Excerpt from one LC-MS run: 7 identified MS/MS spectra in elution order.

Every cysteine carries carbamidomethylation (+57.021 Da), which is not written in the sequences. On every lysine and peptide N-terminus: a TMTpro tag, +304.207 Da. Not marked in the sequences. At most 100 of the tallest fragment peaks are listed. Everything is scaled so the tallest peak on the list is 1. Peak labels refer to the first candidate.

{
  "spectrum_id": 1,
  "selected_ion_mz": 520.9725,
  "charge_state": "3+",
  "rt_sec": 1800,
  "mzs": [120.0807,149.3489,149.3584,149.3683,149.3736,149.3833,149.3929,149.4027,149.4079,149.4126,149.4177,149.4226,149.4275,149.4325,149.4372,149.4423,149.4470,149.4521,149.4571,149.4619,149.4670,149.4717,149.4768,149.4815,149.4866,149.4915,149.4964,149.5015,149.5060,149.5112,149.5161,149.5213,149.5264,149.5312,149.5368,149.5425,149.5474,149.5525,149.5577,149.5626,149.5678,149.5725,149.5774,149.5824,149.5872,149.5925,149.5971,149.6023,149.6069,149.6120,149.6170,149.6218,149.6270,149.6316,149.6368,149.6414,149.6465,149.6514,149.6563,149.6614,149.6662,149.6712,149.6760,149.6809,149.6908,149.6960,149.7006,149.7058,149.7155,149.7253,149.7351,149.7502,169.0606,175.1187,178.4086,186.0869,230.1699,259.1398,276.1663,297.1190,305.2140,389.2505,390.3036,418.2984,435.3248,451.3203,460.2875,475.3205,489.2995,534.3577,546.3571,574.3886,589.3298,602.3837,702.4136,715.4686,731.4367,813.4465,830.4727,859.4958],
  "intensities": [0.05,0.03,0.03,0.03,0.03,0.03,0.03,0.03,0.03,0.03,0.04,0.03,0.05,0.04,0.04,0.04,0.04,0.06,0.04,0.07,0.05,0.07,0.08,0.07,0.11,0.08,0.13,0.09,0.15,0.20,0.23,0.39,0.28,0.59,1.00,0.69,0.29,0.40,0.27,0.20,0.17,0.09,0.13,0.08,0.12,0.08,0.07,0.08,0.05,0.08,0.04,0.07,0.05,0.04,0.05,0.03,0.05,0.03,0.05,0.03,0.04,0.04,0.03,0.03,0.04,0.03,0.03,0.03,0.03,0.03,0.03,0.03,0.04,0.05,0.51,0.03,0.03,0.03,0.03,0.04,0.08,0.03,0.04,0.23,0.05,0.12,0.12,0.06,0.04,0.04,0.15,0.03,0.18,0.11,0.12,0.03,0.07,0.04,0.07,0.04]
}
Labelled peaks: y1 175.1187; y2 276.1663; y3 389.2505; y4 460.2875; y5 589.3298; y6 702.4136; y7 830.4727; b1 418.2984; b2 546.3571; b4 731.4367; b5 859.4958; y2-NH3 259.1398; y7-NH3 813.4465; a1 390.3036; intact tag 305.2140
Putative IDs:
* LQGQQLEALTR [90%]
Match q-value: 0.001

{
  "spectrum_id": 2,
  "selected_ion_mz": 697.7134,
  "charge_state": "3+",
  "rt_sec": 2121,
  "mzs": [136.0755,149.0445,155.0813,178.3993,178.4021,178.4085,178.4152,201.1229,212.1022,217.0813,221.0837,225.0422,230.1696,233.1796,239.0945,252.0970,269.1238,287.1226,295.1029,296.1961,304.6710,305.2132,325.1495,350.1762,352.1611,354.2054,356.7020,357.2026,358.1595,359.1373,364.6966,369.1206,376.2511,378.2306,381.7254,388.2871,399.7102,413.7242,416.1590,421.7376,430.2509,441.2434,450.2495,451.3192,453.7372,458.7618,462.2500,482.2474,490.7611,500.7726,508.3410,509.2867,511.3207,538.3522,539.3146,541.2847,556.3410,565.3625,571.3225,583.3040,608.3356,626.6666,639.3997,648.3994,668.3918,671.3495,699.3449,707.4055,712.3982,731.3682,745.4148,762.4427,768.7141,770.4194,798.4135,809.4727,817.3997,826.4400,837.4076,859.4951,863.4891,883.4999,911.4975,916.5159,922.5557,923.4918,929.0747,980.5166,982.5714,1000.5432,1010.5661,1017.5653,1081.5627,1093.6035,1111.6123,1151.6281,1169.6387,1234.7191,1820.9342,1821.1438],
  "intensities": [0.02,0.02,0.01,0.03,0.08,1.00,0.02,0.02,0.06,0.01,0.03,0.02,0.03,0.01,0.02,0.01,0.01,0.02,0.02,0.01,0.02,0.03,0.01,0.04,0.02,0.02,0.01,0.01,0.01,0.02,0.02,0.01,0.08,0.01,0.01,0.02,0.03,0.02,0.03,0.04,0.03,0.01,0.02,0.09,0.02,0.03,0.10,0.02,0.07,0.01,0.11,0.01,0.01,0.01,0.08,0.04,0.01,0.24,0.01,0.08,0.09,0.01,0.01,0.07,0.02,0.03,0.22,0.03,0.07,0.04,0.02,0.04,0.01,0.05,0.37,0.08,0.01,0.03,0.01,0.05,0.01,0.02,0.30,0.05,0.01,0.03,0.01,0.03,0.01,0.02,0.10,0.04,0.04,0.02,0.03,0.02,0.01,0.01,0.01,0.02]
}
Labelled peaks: y1 451.3192; y2 508.3410; y3 565.3625; y4 712.3982; y4²⁺ 356.7020; y5 826.4400; y5²⁺ 413.7242; y6 923.4918; y6²⁺ 462.2500; y7 980.5166; y7²⁺ 490.7611; y8 1081.5627; y8²⁺ 541.2847; b1 376.2511; b2 539.3146; b3 699.3449; b4 798.4135; b5 911.4975; b6 1010.5661; b7 1111.6123; y4-CH4SO 648.3994; y5-CH4SO 762.4427; y5-CH4SO²⁺ 381.7254; y6-CH4SO 859.4951; y6-CH4SO²⁺ 430.2509; y6-NH3²⁺ 453.7372; y7-CH4SO 916.5159; y7-CH4SO²⁺ 458.7618; y7-NH3²⁺ 482.2474; y8-CH4SO 1017.5653; y8-CH4SO²⁺ 509.2867; b7-H2O 1093.6035; a2 511.3207; a3 671.3495; a4 770.4194; a5 883.4999; a6 982.5714; int(GP) 155.0813; int(VT) 201.1229; int(PN) 212.1022; int(GPN) 269.1238; int(PNM(+15.99)) 359.1373; int(GPNM(+15.99)) 416.1590; Y immonium 136.0755; intact tag 305.2132
Putative IDs:
* AYCVLVTGPNM(+15.99)GGK [99%]
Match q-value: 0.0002

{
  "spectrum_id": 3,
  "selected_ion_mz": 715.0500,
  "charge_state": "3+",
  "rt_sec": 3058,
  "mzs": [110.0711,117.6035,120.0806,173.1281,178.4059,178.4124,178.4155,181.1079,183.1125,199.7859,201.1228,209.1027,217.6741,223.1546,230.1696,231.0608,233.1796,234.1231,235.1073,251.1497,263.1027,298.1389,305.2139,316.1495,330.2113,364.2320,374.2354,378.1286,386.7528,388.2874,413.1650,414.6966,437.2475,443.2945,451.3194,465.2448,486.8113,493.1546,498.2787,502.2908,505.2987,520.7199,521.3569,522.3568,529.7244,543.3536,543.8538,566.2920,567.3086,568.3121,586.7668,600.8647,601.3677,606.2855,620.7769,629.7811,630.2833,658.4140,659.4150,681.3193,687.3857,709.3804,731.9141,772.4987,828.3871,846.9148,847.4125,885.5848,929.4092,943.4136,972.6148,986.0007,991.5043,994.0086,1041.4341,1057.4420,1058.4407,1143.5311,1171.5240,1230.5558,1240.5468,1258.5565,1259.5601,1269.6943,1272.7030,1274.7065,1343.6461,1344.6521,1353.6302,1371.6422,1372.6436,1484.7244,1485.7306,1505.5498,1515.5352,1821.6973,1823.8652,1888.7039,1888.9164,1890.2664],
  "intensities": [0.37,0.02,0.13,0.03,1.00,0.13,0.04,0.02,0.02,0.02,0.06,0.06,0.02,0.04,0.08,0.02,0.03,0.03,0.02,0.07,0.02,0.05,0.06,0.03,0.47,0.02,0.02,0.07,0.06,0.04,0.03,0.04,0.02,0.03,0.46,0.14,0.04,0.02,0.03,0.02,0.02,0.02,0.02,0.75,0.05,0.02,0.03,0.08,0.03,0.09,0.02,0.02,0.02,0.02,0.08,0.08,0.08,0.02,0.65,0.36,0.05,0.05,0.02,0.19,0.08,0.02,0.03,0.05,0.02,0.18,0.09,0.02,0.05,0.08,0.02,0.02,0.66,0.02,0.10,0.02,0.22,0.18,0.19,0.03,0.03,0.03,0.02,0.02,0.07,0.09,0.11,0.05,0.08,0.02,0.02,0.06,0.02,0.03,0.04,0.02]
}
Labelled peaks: y1 451.3194; y2 522.3568; y3 659.4150; y3²⁺ 330.2113; y4 772.4987; y4²⁺ 386.7528; y5 885.5848; y5²⁺ 443.2945; y6 972.6148; y6²⁺ 486.8113; y7²⁺ 543.3536; y8²⁺ 600.8647; y10²⁺ 731.9141; b1 465.2448; b2 566.2920; b3 681.3193; b4 828.3871; b5 943.4136; b6 1058.4407; b7 1171.5240; b8 1258.5565; b9 1371.6422; b10 1484.7244; b12²⁺ 846.9148; b8-H2O 1240.5468; b9-H2O 1353.6302; a1 437.2475; a7 1143.5311; a8 1230.5558; a9 1343.6461; prec-NH3³⁺ 709.3804; int(IS-CO) 173.1281; int(HA-CO) 181.1079; int(IS-H2O) 183.1125; int(IS) 201.1228; int(HA) 209.1027; int(LH-CO) 223.1546; int(DD) 231.0608; int(DF-CO) 235.1073; int(LH) 251.1497; int(DF) 263.1027; int(DIS-H2O) 298.1389; int(DIS) 316.1495; int(LLH) 364.2320; int(DFD) 378.1286; int(DFDD) 493.1546; H immonium 110.0711; F immonium 120.0806; intact tag 305.2139; y7²⁺ isotope 543.8538; y8²⁺ isotope 601.3677; b12²⁺ isotope 847.4125; b8 isotope 1259.5601; a9 isotope 1344.6521; b9 isotope 1372.6436; b10 isotope 1485.7306
Putative IDs:
* CTDFDDISLLHAK [99%]
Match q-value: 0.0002

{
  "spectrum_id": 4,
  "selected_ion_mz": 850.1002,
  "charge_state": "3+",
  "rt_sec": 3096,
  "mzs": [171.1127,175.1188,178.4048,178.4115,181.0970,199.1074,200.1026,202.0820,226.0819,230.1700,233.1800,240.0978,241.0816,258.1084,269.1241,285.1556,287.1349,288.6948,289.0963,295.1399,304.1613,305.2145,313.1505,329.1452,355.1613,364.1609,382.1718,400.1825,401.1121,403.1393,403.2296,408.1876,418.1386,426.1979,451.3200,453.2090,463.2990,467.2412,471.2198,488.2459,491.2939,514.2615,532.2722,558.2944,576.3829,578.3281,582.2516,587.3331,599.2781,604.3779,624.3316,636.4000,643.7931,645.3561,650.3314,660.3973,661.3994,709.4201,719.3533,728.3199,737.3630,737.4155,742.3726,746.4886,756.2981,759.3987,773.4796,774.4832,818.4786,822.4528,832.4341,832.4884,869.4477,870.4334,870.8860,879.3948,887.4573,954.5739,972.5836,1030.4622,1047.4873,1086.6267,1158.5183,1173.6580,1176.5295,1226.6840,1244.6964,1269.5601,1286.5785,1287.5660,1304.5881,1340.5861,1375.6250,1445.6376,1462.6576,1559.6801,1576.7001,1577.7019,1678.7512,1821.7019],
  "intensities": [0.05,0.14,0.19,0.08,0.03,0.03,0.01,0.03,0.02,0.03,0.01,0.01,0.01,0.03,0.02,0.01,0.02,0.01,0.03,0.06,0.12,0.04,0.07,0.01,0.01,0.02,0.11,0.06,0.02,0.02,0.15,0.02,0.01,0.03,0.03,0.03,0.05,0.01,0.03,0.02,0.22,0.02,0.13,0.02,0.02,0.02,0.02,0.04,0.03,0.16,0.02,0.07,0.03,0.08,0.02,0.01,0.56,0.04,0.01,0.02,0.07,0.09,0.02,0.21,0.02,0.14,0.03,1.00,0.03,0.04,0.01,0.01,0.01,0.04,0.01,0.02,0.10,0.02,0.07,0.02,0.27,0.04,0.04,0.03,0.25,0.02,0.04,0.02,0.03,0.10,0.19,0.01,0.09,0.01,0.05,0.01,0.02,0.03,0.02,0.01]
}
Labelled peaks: y1 175.1188; y2 304.1613; y3 403.2296; y4 532.2722; y5 645.3561; y6 759.3987; y7 887.4573; y8 1047.4873; y9 1176.5295; y10 1304.5881; y11 1375.6250; y12 1462.6576; y13 1576.7001; b1 491.2939; b2 604.3779; b3 661.3994; b4 774.4832; b6 972.5836; b7 1086.6267; b8 1173.6580; b9 1244.6964; y2-NH3 287.1349; y4-H2O 514.2615; y6-NH3 742.3726; y7-H2O 869.4477; y7-NH3 870.4334; y8-NH3 1030.4622; y9-H2O 1158.5183; y10-H2O 1286.5785; y10-NH3 1287.5660; y10-H2O²⁺ 643.7931; y12-NH3 1445.6376; y13-NH3 1559.6801; y15-NH3²⁺ 879.3948; b6-H2O 954.5739; b9-H2O 1226.6840; a1 463.2990; a2 576.3829; a4 746.4886; int(IG) 171.1127; int(PT-H2O) 181.0970; int(PT) 199.1074; int(AQ) 200.1026; int(NS) 202.0820; int(QE-H2O) 240.0978; int(QE) 258.1084; int(CQ) 289.0963; int(PTN-H2O) 295.1399; int(PTN) 313.1505; int(AQE) 329.1452; int(PTNS) 400.1825; int(CQN) 403.1393; int(QEC) 418.1386; int(PTNSA) 471.2198; int(PTNSAQ) 599.2781; intact tag 305.2145; y13 isotope 1577.7019
Putative IDs:
* WIGLPTNSAQECQNLEVER [99%]
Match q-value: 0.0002

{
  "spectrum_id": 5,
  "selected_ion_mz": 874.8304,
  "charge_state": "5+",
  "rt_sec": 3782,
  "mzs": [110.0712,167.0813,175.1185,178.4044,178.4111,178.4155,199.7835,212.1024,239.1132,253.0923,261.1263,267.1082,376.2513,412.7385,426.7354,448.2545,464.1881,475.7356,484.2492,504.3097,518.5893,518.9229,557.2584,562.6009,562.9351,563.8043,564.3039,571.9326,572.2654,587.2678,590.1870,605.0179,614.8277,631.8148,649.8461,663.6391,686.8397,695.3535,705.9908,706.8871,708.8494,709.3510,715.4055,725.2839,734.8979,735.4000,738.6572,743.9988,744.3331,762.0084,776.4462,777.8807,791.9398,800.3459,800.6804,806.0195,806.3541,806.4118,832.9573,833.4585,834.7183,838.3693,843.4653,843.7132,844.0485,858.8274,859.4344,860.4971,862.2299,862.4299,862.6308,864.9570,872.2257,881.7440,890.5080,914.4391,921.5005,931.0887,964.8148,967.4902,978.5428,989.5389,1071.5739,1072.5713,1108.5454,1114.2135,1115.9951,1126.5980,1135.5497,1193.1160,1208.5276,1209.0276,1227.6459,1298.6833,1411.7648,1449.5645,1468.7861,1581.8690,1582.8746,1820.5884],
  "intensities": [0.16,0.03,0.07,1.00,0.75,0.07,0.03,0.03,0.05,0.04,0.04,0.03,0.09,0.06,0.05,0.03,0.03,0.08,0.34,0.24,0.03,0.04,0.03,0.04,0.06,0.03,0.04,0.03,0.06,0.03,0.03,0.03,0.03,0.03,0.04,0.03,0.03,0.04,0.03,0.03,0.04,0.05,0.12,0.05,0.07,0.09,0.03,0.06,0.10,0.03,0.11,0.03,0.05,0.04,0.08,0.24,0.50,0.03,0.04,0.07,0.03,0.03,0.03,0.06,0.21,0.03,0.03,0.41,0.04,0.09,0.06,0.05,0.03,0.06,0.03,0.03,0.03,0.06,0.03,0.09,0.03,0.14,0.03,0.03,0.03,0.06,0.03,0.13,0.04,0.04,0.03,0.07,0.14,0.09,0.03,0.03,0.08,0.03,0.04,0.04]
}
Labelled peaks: y1 175.1185; y7 860.4971; y8 989.5389; y9 1126.5980; y9²⁺ 563.8043; y10 1227.6459; y11 1298.6833; y11²⁺ 649.8461; y12 1411.7648; y13 1468.7861; y13²⁺ 734.8979; y14 1581.8690; y15²⁺ 864.9570; y16²⁺ 921.5005; b1 376.2513; b2 504.3097; b4 715.4055; b5²⁺ 426.7354; b6 967.4902; b6²⁺ 484.2492; b10²⁺ 708.8494; b11³⁺ 518.5893; b12³⁺ 571.9326; b17³⁺ 743.9988; b19²⁺ 1208.5276; b19³⁺ 806.0195; b20³⁺ 843.7132; y7-NH3 843.4653; y15-CH4SO²⁺ 832.9573; b6-NH3²⁺ 475.7356; int(PNHD) 464.1881; int(PNTHH) 587.2678; H immonium 110.0712; b11³⁺ isotope 518.9229; b12³⁺ isotope 572.2654; b10²⁺ isotope 709.3510; y13²⁺ isotope 735.4000; b17³⁺ isotope 744.3331; b19³⁺ isotope 806.3541; y15-CH4SO²⁺ isotope 833.4585; b19²⁺ isotope 1209.0276; y14 isotope 1582.8746
Putative IDs:
* AQPNHDPNTHHCLCGADADLIM(+15.99)LGLATHEPNFTIIR [99%]
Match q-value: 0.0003

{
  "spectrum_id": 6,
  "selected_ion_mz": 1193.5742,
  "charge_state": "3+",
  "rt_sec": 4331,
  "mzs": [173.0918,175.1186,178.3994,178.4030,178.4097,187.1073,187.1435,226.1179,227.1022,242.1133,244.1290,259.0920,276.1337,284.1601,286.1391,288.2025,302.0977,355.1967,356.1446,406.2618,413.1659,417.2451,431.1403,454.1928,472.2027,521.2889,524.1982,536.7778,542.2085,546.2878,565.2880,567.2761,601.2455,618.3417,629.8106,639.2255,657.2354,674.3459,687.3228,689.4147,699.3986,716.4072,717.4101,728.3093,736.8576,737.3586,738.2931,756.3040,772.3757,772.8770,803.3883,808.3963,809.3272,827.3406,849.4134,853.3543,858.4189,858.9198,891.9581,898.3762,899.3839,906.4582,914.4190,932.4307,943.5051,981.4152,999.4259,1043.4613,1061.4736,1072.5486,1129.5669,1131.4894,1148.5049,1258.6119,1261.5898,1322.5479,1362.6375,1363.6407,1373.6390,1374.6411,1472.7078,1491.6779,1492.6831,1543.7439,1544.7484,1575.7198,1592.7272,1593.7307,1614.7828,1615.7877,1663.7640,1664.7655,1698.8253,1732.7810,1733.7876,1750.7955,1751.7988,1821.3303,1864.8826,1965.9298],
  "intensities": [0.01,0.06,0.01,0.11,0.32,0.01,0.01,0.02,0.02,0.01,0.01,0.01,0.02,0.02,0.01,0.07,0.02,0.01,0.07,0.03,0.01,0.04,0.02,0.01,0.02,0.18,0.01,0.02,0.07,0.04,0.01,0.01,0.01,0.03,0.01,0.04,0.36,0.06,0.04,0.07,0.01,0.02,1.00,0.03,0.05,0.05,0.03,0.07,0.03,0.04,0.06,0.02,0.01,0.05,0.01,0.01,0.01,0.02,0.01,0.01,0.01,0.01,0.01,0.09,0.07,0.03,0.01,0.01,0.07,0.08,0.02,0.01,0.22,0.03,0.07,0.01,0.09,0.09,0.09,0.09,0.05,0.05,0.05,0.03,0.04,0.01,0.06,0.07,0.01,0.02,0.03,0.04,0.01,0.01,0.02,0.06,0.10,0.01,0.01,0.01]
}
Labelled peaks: y1 175.1186; y2 288.2025; y3 417.2451; y4 546.2878; y5 674.3459; y6 803.3883; y7 932.4307; y8 1061.4736; y9 1148.5049; y10 1261.5898; y11 1362.6375; y12 1491.6779; y13 1592.7272; y14 1663.7640; y15 1750.7955; b1 406.2618; b2 521.2889; b3 618.3417; b4 717.4101; b6 943.5051; b7 1072.5486; b8 1129.5669; b9 1258.6119; b10 1373.6390; b11 1472.7078; b12 1543.7439; b13 1614.7828; y7-H2O 914.4190; y8-H2O 1043.4613; y9-NH3 1131.4894; y15-H2O 1732.7810; b4-H2O 699.3986; a4 689.4147; int(AT) 173.0918; int(AAT-H2O) 226.1179; int(PE) 227.1022; int(AAT) 244.1290; int(EE) 259.0920; int(DVA) 286.1391; int(GED) 302.0977; int(PEE) 356.1446; int(PEEG) 413.1659; int(EGED) 431.1403; int(PEEGE) 542.2085; int(PEEGED) 657.2354; y11 isotope 1363.6407; b10 isotope 1374.6411; y12 isotope 1492.6831; b12 isotope 1544.7484; y13 isotope 1593.7307; b13 isotope 1615.7877; y14 isotope 1664.7655; y15-H2O isotope 1733.7876; y15 isotope 1751.7988
Putative IDs:
* TDPVPEEGEDVAATISATETLSEEEQEELR [99%]
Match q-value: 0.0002

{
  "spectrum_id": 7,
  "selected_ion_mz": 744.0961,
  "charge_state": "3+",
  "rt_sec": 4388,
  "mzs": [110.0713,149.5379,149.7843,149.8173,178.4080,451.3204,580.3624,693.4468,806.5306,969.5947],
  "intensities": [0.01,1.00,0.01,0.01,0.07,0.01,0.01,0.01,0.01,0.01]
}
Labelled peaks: y1 451.3204; y2 580.3624; y3 693.4468; y4 806.5306; y5 969.5947; H immonium 110.0713
Putative IDs:
* SSVVGGFVSHYLLEK [90%]
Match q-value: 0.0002

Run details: This sample is of Homo sapiens origin. The peptides come from proteins digested with trypsin. Spectra were recorded on Orbitrap Fusion Lumos using HCD fragmentation.